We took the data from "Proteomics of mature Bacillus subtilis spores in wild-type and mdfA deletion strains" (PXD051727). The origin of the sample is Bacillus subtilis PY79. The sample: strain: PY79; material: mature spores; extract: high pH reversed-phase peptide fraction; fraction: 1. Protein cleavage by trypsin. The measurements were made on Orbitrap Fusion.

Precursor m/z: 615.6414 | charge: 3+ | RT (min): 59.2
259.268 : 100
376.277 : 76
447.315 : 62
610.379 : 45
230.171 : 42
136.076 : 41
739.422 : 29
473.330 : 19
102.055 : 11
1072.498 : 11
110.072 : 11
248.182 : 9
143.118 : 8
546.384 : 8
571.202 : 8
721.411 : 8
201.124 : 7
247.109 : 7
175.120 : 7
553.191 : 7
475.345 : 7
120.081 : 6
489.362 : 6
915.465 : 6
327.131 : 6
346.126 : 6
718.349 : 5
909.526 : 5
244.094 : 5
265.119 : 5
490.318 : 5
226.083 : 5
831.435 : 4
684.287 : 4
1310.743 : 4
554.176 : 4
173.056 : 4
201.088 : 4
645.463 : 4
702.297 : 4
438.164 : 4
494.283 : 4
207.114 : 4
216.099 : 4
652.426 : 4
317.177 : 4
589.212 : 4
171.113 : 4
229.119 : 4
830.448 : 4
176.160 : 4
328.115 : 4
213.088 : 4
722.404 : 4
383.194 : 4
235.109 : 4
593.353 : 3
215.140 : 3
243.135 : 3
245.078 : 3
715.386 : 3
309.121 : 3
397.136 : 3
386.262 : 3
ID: ENTEDIYAGIEYAK(+229.16) (confident)
Elemental formula: C79[13C]4H126N17[15N]O29
Theoretical neutral mass: 1843.9043 Da
Intensity explained: 59%
Source protein: Isocitrate dehydrogenase [NADP] (icd, P39126)
Protein positions: 145-158
Organism: Bacillus subtilis
Fragment assignments:
376.277  y1 +K(+229.16)
447.315  y2 +A
610.379  y3 +Y
739.422  y4 +E
909.526  y6 +GI
244.094  b2 +EN
589.212  b5 +TED
702.297  b6 +I
593.353  y3-NH3
721.411  y4-H2O
226.083  b2-H2O
327.131  b3-H2O
328.115  b3-NH3
571.202  b5-H2O
684.287  b6-H2O
102.055  a1
216.099  a2
143.118  internal GI-CO
171.113  internal GI
201.124  internal DI-CO
207.114  internal YA-CO
215.140  internal IE-CO
229.119  internal DI
235.109  internal YA
243.135  internal IE
245.078  internal ED
346.126  internal TED
136.076  imm Y
230.171  whole tag